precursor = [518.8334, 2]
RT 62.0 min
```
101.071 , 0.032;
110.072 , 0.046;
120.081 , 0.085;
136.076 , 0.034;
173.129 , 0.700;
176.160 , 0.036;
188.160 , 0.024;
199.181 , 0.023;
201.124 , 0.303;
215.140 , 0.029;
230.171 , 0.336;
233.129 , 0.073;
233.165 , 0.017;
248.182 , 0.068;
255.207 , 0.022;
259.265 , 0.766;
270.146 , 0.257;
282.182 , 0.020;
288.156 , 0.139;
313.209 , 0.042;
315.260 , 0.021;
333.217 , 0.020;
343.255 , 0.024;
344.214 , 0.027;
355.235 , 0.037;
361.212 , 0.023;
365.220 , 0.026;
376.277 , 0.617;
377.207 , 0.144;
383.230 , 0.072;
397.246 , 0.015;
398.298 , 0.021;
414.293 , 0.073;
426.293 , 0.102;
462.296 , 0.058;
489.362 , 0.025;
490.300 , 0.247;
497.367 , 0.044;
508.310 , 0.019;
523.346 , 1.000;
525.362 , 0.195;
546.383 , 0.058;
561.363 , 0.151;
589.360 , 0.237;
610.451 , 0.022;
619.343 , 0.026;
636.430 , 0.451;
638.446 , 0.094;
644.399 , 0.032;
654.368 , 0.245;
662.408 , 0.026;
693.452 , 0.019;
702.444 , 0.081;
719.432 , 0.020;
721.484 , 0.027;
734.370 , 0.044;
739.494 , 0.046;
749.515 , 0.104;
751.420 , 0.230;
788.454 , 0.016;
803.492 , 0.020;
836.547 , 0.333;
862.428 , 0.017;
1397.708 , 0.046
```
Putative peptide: TVSLIFK(tmt)
How sure: 98%
Also possible: none
Mods: a TMT 6/10/11-plex tag on K7 | Calculated monoisotopic mass: 1035.6531 Da | Mass error: -0.8 ppm | Matched intensity: 54% | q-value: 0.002 | Protein: Probable inactive metalloprotease YmfF (ymfF, O31764) | Protein positions: 26-32 | Organism: Bacillus subtilis | Residues whose order the peaks leave open: T1-V2
Fragment ions: 376.277 [y1], 523.346 [y2], 636.430 [y3], 749.515 [y4], 836.547 [y5], 201.124 [b2], 288.156 [b3], 270.146 [b3-H2O], 383.230 [b4-H2O], 173.129 [a2], 120.081 [immonium F], 230.171 [cleaved tag]

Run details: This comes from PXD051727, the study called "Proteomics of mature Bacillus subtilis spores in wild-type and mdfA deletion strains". Sample origin: Bacillus subtilis PY79. The sample: strain: PY79; material: mature spores; extract: high pH reversed-phase peptide fraction; fraction: 6. The protein sample was treated with trypsin for digestion. MS/MS acquired on Orbitrap Fusion.